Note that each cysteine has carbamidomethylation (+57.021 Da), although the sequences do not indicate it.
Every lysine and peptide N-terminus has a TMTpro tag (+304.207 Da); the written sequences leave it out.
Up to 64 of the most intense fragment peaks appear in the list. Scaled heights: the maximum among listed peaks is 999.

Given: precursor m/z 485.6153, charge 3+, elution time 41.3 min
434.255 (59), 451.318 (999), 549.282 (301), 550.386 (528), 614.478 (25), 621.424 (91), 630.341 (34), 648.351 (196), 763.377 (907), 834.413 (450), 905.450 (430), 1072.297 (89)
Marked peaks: [(451.32, "y1"), (550.39, "y2"), (621.42, "y3"), (434.26, "b1"), (549.28, "b2"), (648.35, "b3"), (763.38, "b4"), (834.41, "b5"), (905.45, "b6"), (630.34, "b3-H2O")]
Top candidate: EDVDAAVK (99%)
Molecular formula: C51[13C]14H109N11[15N]4O21 | Error: -2.3 ppm | Species: Homo sapiens | Order not shown by the fragments: none

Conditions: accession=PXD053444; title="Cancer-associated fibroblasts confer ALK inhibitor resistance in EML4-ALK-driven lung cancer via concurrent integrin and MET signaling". This one is from Homo sapiens. The sample: run type: fraction series; extract: whole proteome (no phospho-enrichment); tmt channels: vehicle (DMSO) or ALK inhibitor (AL1), monoculture or coculture with fibroblasts, 4 replicates each; fraction: 06. Peptides were generated by digestion with trypsin. The mass spectrometer was Q Exactive.